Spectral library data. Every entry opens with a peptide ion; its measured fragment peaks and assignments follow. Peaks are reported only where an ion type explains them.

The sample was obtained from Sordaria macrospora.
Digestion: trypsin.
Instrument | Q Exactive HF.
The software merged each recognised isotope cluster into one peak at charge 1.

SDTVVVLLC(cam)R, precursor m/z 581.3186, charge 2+
- (86.097, 999) [imm L/I]
- (173.129, 189) [int(TV-CO)]
- (175.120, 215) [y1]
- (201.123, 352) [int(TV)]
- (203.066, 185) [b2]
- (286.104, 773) [b3-H2O]
- (304.114, 207) [b3]
- (385.170, 191) [b4-H2O]
- (448.233, 122) [y3]
- (561.321, 202) [y4]
- (660.390, 669) [y5]
- (759.450, 805) [y6]
Confidence: 99%

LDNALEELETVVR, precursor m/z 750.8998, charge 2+
- (157.134, 150) [int(AL-CO)]
- (158.093, 291) [y1-NH3]
- (175.120, 499) [y1]
- (185.128, 70) [int(AL)]
- (186.088, 243) [int(NA)]
- (201.123, 270) [a2]
- (215.139, 136) [int(LE-CO)]
- (229.119, 348) [b2]
- (230.078, 272) [int(DN)]
- (243.134, 162) [int(LE)]
- (274.188, 141) [y2]
- (299.171, 180) [int(NAL)]
- (301.115, 387) [int(DNA)]
- (343.162, 506) [b3]
- (373.257, 144) [y3]
- (386.203, 183) [a4]
- (396.187, 42) [b4-H2O]
- (397.172, 163) [b4-NH3]
- (414.199, 500) [b4]
- (474.306, 336) [y4]
- (499.287, 66) [a5]
- (527.282, 47) [b5]
- (603.347, 330) [y5]
- (716.431, 309) [y6]
- (845.474, 620) [y7]
- (956.501, 46) [y8-H2O]
- (974.518, 999) [y8]
- (1087.597, 629) [y9]
- (1158.636, 80) [y10]
Confidence: 99%

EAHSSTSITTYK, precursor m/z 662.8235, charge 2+
- (110.072, 996) [imm H]
- (129.103, 308) [y1-H2O]
- (130.087, 195) [y1-NH3]
- (136.076, 999) [imm Y]
- (147.113, 334) [y1]
- (173.093, 65) [a2]
- (181.108, 11) [int(AH-CO)]
- (183.077, 34) [b2-H2O]
- (207.087, 14) [int(HS-H2O)]
- (209.105, 66) [int(AH)]
- (225.099, 152) [int(HS)]
- (296.135, 12) [int(AHS)]
- (310.177, 222) [y2]
- (320.136, 224) [b3-H2O]
- (338.146, 254) [b3]
- (407.169, 50) [b4-H2O]
- (411.224, 145) [y3]
- (425.176, 57) [b4]
- (512.276, 122) [y4]
- (553.778, 16) [y10-H2O^2]
- (562.782, 35) [y10^2]
- (595.255, 12) [b6-H2O]
- (653.820, 21) [precursor-H2O^2]
- (682.280, 43) [b7-H2O]
- (700.291, 15) [b7]
- (712.387, 33) [y6]
- (795.366, 20) [b8-H2O]
- (813.433, 49) [y7]
- (900.466, 165) [y8]
- (969.493, 14) [y9-H2O]
- (987.500, 295) [y9]
Confidence: 99%